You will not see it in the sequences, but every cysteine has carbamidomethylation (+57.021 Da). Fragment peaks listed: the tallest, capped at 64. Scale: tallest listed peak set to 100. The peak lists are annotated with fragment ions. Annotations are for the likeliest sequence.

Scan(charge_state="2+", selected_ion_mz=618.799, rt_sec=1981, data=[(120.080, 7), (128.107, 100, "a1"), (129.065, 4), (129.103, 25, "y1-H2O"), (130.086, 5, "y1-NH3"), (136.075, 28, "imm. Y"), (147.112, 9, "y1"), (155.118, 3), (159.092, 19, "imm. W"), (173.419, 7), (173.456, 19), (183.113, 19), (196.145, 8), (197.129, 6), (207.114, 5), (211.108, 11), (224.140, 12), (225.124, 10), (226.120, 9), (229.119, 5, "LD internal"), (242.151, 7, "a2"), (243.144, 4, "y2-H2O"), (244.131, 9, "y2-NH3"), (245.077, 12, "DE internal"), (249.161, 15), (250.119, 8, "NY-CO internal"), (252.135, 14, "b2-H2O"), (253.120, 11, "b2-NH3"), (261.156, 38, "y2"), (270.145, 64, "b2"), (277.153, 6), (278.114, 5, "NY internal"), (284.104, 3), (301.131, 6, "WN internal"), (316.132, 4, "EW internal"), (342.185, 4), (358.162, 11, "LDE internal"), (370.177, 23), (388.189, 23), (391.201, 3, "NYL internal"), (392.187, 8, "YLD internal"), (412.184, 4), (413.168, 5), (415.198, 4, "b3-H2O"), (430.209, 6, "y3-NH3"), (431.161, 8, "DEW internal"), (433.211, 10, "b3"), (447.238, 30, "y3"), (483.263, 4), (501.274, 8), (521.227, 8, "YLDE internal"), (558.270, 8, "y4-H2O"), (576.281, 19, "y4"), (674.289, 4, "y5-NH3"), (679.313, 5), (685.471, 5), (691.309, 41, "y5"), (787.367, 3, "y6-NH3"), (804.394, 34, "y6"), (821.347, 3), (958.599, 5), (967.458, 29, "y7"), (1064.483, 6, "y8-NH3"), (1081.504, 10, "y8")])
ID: [Acetyl]-LNYLDEWNK (85%); else none of these (15%)
Elemental formula: C57H81N13O18
Share of listed intensity explained: 73%
Cleavages seen: 8 of 8
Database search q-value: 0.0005
Source protein: DegT/DnrJ/EryC1/StrS aminotransferase family protein (degT, D5RFH1)
Residues: 280-288
Precursor neutral mass: 1235.583 Da

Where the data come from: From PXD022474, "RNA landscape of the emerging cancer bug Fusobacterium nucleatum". Biological source: Fusobacterium nucleatum subsp. nucleatum ATCC 23726. The sample: strain: ATCC 23726. Enzymatic digestion was performed using trypsin. Precursors were fragmented using HCD; instrument: Orbitrap Fusion.